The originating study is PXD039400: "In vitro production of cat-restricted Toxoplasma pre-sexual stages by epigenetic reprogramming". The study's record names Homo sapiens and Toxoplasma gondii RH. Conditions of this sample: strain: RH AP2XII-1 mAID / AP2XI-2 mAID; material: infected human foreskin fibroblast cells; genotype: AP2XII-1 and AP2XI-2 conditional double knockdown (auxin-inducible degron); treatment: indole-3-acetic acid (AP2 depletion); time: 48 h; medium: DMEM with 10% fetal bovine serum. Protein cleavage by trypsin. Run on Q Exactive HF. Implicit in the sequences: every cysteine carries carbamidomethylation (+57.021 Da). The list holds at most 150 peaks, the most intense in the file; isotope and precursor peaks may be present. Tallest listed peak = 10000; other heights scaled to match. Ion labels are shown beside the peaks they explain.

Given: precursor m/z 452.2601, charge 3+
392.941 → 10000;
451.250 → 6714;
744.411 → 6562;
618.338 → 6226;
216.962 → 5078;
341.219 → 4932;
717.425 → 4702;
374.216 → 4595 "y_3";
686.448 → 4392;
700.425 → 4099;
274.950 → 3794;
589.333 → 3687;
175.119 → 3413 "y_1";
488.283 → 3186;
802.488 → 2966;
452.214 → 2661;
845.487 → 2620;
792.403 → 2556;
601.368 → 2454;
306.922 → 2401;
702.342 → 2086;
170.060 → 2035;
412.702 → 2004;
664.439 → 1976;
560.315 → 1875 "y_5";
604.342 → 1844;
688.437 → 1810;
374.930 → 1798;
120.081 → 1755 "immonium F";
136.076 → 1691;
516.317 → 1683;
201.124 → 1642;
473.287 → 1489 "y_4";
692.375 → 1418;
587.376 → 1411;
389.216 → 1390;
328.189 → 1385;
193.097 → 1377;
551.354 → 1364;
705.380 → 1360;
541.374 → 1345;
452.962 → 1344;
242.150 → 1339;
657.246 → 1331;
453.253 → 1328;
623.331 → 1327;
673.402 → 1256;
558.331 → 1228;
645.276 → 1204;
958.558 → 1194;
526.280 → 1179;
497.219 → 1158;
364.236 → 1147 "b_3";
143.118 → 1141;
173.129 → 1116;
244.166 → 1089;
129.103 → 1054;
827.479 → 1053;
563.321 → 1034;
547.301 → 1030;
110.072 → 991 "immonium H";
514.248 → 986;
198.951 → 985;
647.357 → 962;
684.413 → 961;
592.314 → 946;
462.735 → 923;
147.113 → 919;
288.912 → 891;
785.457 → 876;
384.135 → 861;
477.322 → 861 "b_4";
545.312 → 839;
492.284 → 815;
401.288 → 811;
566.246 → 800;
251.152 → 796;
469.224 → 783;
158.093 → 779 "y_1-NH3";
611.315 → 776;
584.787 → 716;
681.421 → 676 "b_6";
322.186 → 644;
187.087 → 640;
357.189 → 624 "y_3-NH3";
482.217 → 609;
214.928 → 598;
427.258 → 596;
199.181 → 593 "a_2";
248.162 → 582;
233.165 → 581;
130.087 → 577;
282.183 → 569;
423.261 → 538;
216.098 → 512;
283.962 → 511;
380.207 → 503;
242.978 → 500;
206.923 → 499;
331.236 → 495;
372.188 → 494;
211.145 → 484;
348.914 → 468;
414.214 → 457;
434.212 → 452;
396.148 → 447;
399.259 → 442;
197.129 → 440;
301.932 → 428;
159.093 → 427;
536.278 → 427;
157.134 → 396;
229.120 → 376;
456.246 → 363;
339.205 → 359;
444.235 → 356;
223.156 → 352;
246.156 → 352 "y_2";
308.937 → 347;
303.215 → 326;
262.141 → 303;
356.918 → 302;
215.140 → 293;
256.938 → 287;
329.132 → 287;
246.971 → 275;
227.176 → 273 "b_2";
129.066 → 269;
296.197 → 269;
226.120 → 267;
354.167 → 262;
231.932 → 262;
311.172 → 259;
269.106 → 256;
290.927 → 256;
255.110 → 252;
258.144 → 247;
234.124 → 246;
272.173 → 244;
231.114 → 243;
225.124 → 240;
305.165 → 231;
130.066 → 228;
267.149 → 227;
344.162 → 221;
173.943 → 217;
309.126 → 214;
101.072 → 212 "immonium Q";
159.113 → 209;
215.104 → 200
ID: LLHLFGNSVQAR, probability 90%
Mods: none
Elemental formula: C61H99N19O16
Matched intensity: 10%
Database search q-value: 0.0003
Observed mass: 1353.758 Da
Stretches of unproven order: F5-G6